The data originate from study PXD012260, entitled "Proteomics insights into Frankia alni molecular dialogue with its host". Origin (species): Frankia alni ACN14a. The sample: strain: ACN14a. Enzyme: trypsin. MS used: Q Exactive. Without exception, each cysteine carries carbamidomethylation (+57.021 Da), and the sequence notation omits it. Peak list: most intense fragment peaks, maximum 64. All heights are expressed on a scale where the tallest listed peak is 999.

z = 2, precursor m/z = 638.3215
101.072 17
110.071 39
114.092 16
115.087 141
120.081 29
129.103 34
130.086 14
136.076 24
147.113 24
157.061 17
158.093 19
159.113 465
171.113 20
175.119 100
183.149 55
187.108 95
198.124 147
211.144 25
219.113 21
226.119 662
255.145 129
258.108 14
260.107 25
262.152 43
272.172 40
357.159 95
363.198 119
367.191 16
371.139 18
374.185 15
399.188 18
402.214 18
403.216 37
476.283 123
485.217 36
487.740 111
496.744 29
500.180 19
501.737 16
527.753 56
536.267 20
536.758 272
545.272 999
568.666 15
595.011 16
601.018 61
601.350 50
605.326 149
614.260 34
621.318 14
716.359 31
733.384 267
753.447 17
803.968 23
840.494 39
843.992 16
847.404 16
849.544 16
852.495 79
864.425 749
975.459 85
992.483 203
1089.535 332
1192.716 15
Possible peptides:
* SVPQMQEITSR	99%
Modified residues: none; Molecular formula: C52H90N16O19S; Calculated monoisotopic mass: 1274.6289 Da; Mass error: -0.3 ppm; Intensity explained: 82%; Cleavages seen: 9 of 10; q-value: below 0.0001; Species: Frankia alni; Neutral mass: 1274.628 Da; Residues the ladder does not order: S1-V2
Fragment annotation: 545.27 (y9^2), 864.43 (y7), 226.12 (int. PQ), 159.11 (a2), 1089.54 (y9), 536.76 (y9-NH3^2), 733.38 (y6), 992.48 (y8), 605.33 (y5), 198.12 (int. PQ-CO), 476.28 (y4), 363.20 (y3), 487.74 (y8-H2O^2), 175.12 (y1), 187.11 (b2), 357.16 (int. PQM), 975.46 (y8-NH3), 262.15 (y2), 485.22 (int. PQMQ), 614.26 (int. PQMQE), 716.36 (y6-NH3), 496.74 (y8^2), 260.11 (int. QM), 536.27 (y9-H2O^2), 158.09 (y1-NH3), 101.07 (Q immonium), 367.19 (y6^2), 847.40 (y7-NH3), 258.11 (int. QE)